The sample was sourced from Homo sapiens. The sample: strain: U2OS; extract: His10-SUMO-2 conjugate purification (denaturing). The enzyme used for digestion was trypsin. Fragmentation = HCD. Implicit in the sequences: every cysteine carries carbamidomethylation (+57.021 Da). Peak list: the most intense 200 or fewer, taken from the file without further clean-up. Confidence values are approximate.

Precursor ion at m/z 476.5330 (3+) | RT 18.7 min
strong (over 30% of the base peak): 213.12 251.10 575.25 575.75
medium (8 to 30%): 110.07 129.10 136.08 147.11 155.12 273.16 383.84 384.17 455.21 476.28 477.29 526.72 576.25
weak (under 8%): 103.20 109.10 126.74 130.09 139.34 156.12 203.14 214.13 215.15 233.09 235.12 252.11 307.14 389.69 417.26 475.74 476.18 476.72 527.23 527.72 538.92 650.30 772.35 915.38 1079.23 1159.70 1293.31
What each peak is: y1 at 147.11 | y2 at 307.14 | y6 at 915.38 | y7 2+ at 526.72 | y8 2+ at 575.25 | y8 3+ at 383.84 | y1-H2O at 129.10 | y1-NH3 at 130.09 | a2 at 251.10 | int(PH) at 235.12 | immonium H at 110.07 | immonium Y at 136.08 | a2 iso1 at 252.11 | y8 3+ iso1 at 384.17 | y7 2+ iso1 at 527.23 | y7 2+ iso2 at 527.72 | y8 2+ iso1 at 575.75 | y8 2+ iso2 at 576.25
Proposed sequence: DYPHRCEYCK 0.99
Theoretical neutral mass: 1426.5758 Da; Mass error: +1.0 ppm; Explained intensity: 67%; Cleavages seen: 5 of 9; Measured neutral mass: 1426.577 Da; Residues the ladder does not order: D1-Y2, R5-Y8